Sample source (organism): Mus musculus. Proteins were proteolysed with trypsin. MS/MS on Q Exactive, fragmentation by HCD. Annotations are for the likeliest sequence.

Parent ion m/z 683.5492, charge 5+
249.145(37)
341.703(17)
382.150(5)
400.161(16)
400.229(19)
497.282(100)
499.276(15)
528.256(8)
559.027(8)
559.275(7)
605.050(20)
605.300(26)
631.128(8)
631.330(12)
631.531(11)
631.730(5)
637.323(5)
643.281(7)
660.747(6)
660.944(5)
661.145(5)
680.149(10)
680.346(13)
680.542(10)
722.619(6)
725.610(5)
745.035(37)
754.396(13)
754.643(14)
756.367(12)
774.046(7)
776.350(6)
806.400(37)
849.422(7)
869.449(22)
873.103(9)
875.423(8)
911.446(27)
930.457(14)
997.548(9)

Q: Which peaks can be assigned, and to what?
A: 400.229 y3, 497.282 y4, 249.145 y4^2+, 341.703 y6^2+, 875.423 y16^2+, 745.035 y20^3+, 774.046 y21^3+, 631.128 y28^5+, 400.161 b3, 528.256 b4, 643.281 b5, 756.367 b6, 869.449 b7, 997.548 b8, 499.276 b8^2+, 849.422 b22^3+, 873.103 b23^3+, 911.446 b24^3+, 930.457 b25^3+, 382.150 b3-H2O, 631.330 b11-NH3^2+, 680.149 p-NH3^5+, 680.346 p-NH3^5+ isotope, 680.542 p-NH3^5+ 2nd isotope

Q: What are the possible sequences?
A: DFHKDILKPSPGK(gg)SPGTRPEDEADGKPPQR 0.95